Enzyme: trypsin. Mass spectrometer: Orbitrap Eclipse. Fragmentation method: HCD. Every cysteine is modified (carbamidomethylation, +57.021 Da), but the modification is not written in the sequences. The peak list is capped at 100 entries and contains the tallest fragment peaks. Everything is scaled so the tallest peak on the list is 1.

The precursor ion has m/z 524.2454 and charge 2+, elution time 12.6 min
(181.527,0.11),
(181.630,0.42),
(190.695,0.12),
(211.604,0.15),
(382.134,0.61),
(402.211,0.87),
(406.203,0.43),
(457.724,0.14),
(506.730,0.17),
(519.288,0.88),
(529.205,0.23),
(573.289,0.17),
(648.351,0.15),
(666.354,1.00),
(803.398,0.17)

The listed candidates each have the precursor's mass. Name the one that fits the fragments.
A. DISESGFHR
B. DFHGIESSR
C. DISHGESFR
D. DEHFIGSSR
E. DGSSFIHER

Best fit: D
Totals of matched b and y ions: 0 for A, 0 for B, 0 for C, 6 for D and 0 for E.

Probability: 99%
Fragment assignments: [(666.354, "y6"), (519.288, "y5"), (402.211, "y7++"), (382.134, "b3"), (406.203, "y4"), (529.205, "b4"), (648.351, "y6-H2O"), (457.724, "y8-H2O++")]